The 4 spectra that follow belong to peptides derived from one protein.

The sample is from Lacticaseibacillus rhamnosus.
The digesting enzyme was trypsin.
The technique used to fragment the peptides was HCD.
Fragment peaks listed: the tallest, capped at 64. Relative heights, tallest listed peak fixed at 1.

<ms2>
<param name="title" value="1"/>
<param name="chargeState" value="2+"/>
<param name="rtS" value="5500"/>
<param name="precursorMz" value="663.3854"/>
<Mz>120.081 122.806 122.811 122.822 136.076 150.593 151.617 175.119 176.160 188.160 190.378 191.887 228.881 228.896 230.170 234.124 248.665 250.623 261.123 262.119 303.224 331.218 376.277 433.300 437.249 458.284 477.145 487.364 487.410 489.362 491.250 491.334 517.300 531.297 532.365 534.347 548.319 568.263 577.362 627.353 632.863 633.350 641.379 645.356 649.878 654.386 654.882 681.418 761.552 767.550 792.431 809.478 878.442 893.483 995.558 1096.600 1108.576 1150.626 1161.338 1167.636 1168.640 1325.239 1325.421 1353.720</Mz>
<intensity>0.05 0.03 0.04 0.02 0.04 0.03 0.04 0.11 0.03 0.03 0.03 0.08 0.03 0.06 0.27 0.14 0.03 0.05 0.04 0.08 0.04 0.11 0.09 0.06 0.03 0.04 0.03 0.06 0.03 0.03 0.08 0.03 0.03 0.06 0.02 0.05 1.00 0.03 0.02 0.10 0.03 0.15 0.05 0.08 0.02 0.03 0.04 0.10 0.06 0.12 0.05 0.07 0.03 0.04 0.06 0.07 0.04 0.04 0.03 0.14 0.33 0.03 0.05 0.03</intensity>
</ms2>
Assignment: [TMT6plex]-TWQFTGK[TMT6plex] (prob. 99%)
Fragment matches: 376.277 [y1], 433.300 [y2], 534.347 [y3], 681.418 [y4], 809.478 [y5], 995.558 [y6], 331.218 [b1], 517.300 [b2], 645.356 [b3], 792.431 [b4], 893.483 [b5], 627.353 [b3-H2O], 303.224 [a1], 654.386 [prec-H2O++], 654.882 [prec-NH3++], 120.081 [F immonium], 230.170 [cleaved tag]

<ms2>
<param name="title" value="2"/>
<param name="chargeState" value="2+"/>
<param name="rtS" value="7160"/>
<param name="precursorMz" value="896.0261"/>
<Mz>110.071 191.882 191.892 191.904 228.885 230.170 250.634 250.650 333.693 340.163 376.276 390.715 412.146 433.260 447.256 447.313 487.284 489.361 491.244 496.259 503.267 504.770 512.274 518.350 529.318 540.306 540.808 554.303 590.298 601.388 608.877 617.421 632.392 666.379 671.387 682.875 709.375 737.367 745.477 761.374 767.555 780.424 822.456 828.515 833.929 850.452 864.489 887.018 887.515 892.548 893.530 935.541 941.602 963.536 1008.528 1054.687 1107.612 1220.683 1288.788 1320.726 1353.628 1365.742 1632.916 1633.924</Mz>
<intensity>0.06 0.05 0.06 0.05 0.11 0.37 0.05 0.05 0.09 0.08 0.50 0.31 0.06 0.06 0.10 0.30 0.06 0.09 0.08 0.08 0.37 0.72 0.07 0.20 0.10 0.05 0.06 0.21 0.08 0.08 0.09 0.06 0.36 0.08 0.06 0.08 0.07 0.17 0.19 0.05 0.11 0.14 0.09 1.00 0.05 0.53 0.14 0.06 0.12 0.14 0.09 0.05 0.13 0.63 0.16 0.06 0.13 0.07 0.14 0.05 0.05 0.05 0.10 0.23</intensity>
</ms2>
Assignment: [TMT6plex]-TGDSFLIPNQIK[TMT6plex] (prob. 99%)
Fragment matches: 376.276 [y1], 489.361 [y2], 617.421 [y3], 828.515 [y5], 941.602 [y6], 1054.687 [y7], 601.388 [y8++], 1288.788 [y9], 503.267 [b3], 590.298 [b4], 737.367 [b5], 850.452 [b6], 963.536 [b7], 709.375 [a5], 822.456 [a6], 935.541 [a7], 887.018 [prec-H2O++], 887.515 [prec-NH3++], 340.163 [internal PNQ], 230.170 [cleaved tag]

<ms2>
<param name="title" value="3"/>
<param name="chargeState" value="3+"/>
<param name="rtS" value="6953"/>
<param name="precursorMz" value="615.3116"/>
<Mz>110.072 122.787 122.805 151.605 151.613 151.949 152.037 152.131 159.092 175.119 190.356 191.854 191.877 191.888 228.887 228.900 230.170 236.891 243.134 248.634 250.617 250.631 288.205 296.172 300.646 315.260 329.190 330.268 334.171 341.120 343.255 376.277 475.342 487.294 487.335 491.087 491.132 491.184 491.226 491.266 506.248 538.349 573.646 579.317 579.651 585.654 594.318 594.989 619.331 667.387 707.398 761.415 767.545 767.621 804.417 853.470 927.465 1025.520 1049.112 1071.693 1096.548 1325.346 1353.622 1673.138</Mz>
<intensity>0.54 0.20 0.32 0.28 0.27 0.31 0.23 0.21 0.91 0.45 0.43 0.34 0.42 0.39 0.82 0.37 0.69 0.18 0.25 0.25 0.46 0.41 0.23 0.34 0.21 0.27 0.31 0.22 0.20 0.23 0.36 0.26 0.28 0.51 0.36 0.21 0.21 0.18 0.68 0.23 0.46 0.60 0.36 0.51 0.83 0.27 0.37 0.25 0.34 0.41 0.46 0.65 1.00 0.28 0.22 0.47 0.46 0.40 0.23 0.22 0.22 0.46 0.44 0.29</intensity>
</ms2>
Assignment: [TMT6plex]-EM[Oxidation]IEAGDWEHLLR (prob. 99%)
Fragment matches: 175.119 [y1], 288.205 [y2], 538.349 [y4], 667.387 [y5], 853.470 [y6], 1025.520 [y8], 1096.548 [y9], 506.248 [b2], 619.331 [b3], 927.465 [b7-CH4SO], 110.072 [H immonium], 159.092 [W immonium], 230.170 [cleaved tag]

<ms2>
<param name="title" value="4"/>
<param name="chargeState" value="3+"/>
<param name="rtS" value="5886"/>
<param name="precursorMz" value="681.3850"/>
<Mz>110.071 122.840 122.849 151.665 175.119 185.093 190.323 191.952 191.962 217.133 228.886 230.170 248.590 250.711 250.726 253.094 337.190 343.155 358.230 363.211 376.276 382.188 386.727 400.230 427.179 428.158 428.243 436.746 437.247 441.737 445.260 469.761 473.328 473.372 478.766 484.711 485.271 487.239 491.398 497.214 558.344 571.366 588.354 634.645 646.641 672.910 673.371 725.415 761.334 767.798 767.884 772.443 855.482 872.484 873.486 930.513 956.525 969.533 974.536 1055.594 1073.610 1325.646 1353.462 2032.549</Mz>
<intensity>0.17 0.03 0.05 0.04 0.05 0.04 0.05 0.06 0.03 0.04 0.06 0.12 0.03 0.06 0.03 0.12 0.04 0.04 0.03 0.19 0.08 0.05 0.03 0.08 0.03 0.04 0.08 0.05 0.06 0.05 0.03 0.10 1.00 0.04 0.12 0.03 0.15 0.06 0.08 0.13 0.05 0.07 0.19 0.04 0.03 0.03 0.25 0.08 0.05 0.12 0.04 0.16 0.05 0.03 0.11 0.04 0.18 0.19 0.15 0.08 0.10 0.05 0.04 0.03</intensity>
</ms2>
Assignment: [TMT6plex]-QSLDVTTVPFHDPK[TMT6plex] (prob. 99%)
Fragment matches: 376.276 [y1], 473.328 [y2], 588.354 [y3], 725.415 [y4], 363.211 [y4++], 872.484 [y5], 436.746 [y5++], 969.533 [y6], 485.271 [y6++], 358.230 [b1], 445.260 [b2], 558.344 [b3], 673.371 [b4], 772.443 [b5], 873.486 [b6], 974.536 [b7], 1073.610 [b8], 855.482 [b6-H2O], 956.525 [b7-H2O], 1055.594 [b8-H2O], 253.094 [internal HD], 382.188 [internal PFH], 497.214 [internal PFHD], 110.071 [H immonium], 230.170 [cleaved tag]

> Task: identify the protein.
Mannose-6-phosphate isomerase (manA, A0A0E3CN25).

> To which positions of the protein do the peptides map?
EMIEAGDWEHLLR (143-155), QSLDVTTVPFHDPK (213-226), TGDSFLIPNQIK (293-304), TWQFTGK (305-311).

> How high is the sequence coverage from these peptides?
Of the 323 residues in the protein, the peptides cover 46, or 14%.